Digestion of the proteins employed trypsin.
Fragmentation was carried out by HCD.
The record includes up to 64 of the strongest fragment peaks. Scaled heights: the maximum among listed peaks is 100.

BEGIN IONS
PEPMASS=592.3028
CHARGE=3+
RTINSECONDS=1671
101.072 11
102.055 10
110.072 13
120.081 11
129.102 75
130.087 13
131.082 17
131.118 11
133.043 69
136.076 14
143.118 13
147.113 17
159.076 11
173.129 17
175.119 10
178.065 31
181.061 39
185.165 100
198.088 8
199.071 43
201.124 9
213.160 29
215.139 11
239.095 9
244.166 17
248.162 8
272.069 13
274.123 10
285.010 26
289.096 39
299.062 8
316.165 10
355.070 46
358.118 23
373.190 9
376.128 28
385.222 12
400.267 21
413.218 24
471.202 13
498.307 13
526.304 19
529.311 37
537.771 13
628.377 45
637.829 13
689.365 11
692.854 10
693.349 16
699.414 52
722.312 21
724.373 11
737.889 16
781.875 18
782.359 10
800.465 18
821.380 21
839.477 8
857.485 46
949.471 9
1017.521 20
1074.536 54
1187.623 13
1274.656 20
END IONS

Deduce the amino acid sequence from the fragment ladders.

Neutral mass 1773.887 Da (precursor m/z 592.3028, 3+).

y ions in order from the C-terminus, measured from water plus a proton (19.018):
y1 147.113: +128.095 = K
y2 244.166: +97.053 = P
y3 400.267: +156.101 = R
y4 529.311: +129.044 = E
y5 628.377: +99.066 = V
y6 699.414: +71.037 = A
y7 800.465: +101.051 = T
y8 857.485: +57.020 = G
y9 1017.521: +160.036 = C(+57.02)
y10 1074.536: +57.015 = G
y11 1187.623: +113.087 = L/I
y12 1274.656: +87.033 = S
From: last y ion; to: whole peptide (MH+); difference: 500.24 = a gap (residues unknown)

Beginning at a proton (1.007), read the b ions from the N-terminus:
b2 213.160: +212.153 = tentatively L/I + V, order unknown
b3 373.190: +160.030 = C(+57.02)

Joining the ladders at b 373.190 and y 1274.656: 128.06 = Q

Result: [gap 212.153]C[Carbamidomethyl]QSLGC[Carbamidomethyl]GTAVERPK, incomplete where a mass is shown. Read L as L or I.

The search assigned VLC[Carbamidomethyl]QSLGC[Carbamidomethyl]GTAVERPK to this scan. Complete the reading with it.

VL accounts for the 212.153 gap (calc. 212.152).
Its calculated mass is 1773.887 Da, and the precursor gives 1773.887.

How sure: 99%
Peak labels:
m/z 101.072: Imm-Q
m/z 102.055: Imm-E
m/z 129.102: y1-H2O
m/z 130.087: y1-NH3
m/z 131.082: GT-CO internal
m/z 133.043: Imm-C(cam)
m/z 147.113: y1
m/z 159.076: GT internal
m/z 173.129: SL-CO internal
m/z 185.165: a2
m/z 201.124: SL internal
m/z 213.160: b2
m/z 244.166: y2
m/z 274.123: LC[Carbamidomethyl] internal
m/z 289.096: C[Carbamidomethyl]Q internal
m/z 358.118: C[Carbamidomethyl]QS-H2O internal
m/z 373.190: b3
m/z 376.128: C[Carbamidomethyl]QS internal
m/z 385.222: VER internal
m/z 400.267: y3
m/z 529.311: y4
m/z 537.771: y10^2
m/z 628.377: y5
m/z 637.829: y12^2
m/z 692.854: y13-H2O^2
m/z 693.349: y13-NH3^2
m/z 699.414: y6
m/z 781.875: y14^2
m/z 800.465: y7
m/z 839.477: y8-H2O
m/z 857.485: y8
m/z 1017.521: y9
m/z 1074.536: y10
m/z 1187.623: y11
m/z 1274.656: y12